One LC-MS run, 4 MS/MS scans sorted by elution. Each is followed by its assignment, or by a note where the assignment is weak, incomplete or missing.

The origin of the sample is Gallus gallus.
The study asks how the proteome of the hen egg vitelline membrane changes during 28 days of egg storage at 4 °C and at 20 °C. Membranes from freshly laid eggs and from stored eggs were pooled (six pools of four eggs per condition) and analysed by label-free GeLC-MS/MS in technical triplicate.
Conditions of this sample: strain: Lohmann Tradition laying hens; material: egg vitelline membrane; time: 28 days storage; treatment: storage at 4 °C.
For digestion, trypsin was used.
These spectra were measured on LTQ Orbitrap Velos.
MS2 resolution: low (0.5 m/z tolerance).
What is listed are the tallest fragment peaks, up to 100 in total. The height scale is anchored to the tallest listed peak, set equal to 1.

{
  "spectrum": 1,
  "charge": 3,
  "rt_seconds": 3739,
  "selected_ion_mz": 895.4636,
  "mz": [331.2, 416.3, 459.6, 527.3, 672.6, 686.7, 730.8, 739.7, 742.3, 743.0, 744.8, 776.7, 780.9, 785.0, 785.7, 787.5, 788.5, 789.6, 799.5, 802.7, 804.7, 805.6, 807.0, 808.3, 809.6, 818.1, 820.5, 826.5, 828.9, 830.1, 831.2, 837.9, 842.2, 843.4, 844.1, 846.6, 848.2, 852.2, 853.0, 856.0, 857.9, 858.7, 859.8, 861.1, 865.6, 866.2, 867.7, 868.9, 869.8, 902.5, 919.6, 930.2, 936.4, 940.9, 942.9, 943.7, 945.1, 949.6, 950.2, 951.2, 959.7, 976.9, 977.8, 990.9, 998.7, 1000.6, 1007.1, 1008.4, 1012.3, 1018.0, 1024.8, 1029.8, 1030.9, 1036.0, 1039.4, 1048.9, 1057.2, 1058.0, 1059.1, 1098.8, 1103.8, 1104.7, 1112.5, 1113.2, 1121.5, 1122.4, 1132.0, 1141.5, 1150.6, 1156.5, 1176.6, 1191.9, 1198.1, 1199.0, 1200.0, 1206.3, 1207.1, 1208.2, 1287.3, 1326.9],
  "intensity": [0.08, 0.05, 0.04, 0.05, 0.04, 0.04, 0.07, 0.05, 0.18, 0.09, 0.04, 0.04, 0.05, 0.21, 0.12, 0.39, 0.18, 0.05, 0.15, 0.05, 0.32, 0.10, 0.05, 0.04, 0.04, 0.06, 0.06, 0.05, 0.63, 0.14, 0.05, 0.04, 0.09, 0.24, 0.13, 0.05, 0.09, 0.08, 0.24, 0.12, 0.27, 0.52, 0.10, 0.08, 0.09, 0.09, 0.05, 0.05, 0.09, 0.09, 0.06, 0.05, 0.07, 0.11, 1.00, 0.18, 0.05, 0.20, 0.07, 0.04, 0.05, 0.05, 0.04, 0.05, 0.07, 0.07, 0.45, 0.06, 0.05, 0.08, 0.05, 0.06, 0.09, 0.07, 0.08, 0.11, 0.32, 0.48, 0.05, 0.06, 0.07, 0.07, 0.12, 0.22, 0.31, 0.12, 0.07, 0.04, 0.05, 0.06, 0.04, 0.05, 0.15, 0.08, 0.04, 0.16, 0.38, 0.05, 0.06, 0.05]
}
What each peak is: 787.5 [y7], 902.5 [y8 +D], 785.0 [y14²⁺], 828.9 [y15²⁺ +S], 942.9 [y17²⁺ +VE], 1057.2 [y19²⁺ +TK], 1121.5 [y20²⁺ +Q], 857.9 [y23³⁺ +C(+57.02)GL], 331.2 [b3 +IC(+57.02)G], 949.6 [b17²⁺], 804.7 [y22³⁺ or b22³⁺], 1206.3 [b22²⁺ or y22²⁺], 788.5 [y7 13C]
Peptide: IC(+57.02)GLQTKVESPQGLRDDTALNNVR
P(correct): 99%
Elemental formula: C111H190N36O39S
Backbone bonds with an ion: 9 of 23
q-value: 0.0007
Source protein: Vitelline membrane outer layer protein 1 (VMO1, P41366)
Stretches of unproven order: C2-G3, T6-K7, V8-E9, P11-D16, T18-R24

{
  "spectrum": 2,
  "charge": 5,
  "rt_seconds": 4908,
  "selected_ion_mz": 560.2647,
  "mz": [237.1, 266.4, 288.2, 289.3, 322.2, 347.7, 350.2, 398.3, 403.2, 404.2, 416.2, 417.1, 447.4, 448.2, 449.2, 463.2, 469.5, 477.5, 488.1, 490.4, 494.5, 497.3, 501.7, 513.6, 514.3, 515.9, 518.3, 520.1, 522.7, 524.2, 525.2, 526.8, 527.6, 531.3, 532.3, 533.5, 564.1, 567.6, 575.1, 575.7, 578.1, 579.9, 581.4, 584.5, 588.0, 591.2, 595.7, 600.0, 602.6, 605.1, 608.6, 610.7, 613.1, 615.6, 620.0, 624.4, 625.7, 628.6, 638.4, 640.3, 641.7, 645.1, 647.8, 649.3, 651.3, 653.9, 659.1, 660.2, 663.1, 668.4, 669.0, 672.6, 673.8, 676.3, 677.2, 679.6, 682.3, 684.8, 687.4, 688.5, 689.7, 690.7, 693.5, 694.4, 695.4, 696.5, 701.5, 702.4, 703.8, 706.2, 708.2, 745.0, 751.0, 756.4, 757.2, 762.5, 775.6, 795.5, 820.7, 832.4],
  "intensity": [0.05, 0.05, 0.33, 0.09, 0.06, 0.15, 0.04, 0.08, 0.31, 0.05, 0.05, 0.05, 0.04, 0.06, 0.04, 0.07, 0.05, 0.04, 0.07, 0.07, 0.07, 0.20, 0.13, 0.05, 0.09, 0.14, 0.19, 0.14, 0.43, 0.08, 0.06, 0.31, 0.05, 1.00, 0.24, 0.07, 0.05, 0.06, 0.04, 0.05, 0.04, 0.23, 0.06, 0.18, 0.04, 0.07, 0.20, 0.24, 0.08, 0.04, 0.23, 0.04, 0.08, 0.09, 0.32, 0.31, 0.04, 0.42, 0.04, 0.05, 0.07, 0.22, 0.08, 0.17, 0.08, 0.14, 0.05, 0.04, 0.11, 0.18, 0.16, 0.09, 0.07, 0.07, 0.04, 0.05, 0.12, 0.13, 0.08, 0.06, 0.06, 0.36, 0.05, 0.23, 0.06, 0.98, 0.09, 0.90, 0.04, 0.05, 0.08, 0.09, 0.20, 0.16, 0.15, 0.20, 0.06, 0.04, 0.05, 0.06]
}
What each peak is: 288.2 [y2 +IR], 403.2 [y3 +D], 531.3 [y4 +Q], 795.5 [y6 +TY], 398.3 [y6²⁺], 350.2 [b2 +WY], 701.5 [b5 +DVH], 702.4 [b17³⁺], 322.2 [a2], 694.4 [y5 or y11²⁺], 404.2 [y3 13C], 532.3 [y4 13C]
Peptide: WYDVHFPTLHNKGDYETYQDIR
P(correct): 99%
Elemental formula: C129H177N33O38
Backbone bonds with an ion: 7 of 21
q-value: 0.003
Source protein: VWFD domain-containing protein (MUC5ACL, A0A8V0ZTK4)
Stretches of unproven order: W1-Y2, D3-H5, F6-E16, I21-R22

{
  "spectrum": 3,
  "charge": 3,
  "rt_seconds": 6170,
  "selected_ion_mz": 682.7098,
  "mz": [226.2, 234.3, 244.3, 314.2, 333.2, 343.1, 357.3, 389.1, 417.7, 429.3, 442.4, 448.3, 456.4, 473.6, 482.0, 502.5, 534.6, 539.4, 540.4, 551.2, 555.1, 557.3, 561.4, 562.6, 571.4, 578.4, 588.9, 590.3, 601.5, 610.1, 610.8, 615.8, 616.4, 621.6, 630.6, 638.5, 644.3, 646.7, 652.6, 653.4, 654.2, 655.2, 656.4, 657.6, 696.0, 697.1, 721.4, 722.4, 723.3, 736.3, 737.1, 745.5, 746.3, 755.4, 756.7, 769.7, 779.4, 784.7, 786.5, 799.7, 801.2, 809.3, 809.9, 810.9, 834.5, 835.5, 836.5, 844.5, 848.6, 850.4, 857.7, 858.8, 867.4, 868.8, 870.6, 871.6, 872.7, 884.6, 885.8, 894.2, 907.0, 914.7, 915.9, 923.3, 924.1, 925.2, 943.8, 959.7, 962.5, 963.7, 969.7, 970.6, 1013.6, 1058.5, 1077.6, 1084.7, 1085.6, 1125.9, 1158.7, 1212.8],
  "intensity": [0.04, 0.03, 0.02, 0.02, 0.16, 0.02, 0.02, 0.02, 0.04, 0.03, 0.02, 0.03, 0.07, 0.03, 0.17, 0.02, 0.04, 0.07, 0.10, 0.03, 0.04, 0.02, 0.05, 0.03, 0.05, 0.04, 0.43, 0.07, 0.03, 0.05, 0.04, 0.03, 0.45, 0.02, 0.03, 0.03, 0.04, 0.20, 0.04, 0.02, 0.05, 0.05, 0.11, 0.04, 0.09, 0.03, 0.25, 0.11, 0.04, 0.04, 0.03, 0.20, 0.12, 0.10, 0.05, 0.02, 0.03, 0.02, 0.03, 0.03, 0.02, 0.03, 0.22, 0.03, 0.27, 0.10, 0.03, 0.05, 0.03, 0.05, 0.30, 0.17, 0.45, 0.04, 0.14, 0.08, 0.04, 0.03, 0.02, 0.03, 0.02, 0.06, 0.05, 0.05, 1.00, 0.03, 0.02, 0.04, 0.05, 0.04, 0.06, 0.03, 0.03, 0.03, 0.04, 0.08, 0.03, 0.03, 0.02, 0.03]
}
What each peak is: 234.3 [y2 +SK], 333.2 [y3 +V], 448.3 [y4 +D], 561.4 [y5 +L], 721.4 [y6 +C(+57.02)], 834.5 [y7 +L], 962.5 [y8 +K], 482.0 [y8²⁺], 1077.6 [y9 +D], 588.9 [y10²⁺ +V], 646.7 [y11²⁺ +D], 696.0 [y12²⁺ +V], 745.5 [y13²⁺ +V], 809.9 [y14²⁺ +K], 867.4 [y15²⁺ +D], 616.4 [y16³⁺ +L], 314.2 [b3 +SIL], 429.3 [b4 +D], 557.3 [b5 +K], 656.4 [b6 +V], 755.4 [b7 +V], 870.6 [b8 +D], 969.7 [b9 +V], 1084.7 [b10 +D], 1212.8 [b11 +K], 857.7 [b15²⁺], 907.0 [b16²⁺ +V], 540.4 [b5-NH3 or y14³⁺], 722.4 [y6 13C], 835.5 [y7 13C], 871.6 [b8 13C], 970.6 [b9 13C], 1085.6 [b10 13C]
Peptide: SILDKVVDVDKLC(+57.02)LDVSK
P(correct): 99%
Elemental formula: C89H156N22O30S
Backbone bonds with an ion: 15 of 17
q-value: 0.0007
Stretches of unproven order: S1-I2, S17-K18

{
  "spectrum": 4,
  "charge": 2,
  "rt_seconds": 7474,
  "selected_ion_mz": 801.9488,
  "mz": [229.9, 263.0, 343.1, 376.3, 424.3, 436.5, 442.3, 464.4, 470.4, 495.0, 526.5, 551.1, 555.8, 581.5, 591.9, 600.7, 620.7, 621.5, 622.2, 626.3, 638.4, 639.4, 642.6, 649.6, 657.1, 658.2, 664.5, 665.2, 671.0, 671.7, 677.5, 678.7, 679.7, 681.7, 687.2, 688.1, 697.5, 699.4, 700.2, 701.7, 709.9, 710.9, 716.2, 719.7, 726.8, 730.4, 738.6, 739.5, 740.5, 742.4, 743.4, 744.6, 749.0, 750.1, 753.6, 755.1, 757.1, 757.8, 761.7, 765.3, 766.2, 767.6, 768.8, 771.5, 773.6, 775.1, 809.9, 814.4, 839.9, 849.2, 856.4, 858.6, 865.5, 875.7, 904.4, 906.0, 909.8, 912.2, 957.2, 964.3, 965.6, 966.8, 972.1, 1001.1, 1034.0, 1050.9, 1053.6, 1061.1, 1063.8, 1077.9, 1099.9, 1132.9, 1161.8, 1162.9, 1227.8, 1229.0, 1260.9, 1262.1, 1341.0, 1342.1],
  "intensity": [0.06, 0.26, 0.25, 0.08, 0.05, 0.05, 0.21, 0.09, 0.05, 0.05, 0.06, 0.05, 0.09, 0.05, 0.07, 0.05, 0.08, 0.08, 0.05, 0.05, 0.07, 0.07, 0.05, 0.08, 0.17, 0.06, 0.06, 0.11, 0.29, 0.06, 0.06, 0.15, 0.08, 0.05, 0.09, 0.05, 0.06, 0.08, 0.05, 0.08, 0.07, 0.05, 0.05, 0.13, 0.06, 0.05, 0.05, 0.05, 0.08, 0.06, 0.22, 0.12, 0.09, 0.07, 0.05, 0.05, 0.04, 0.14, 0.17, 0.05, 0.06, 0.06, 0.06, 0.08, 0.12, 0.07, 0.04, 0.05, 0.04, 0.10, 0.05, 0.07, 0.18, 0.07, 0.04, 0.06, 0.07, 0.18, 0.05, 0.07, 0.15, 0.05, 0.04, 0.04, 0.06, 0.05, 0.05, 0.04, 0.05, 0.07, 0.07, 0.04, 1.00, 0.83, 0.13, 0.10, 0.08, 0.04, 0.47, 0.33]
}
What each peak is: 773.6 [y7], 1161.8 [y10 +KM(+15.99)L], 1260.9 [y11 +V], 343.1 [b3 +NDI], 442.3 [b4 +V], 678.7 [y12-H2O²⁺], 424.3 [b4-H2O], 1162.9 [y10 13C]
Peptide: NDIVKM(+15.99)LVGNKIDK
P(correct): 80%
Close rivals: something else, 20%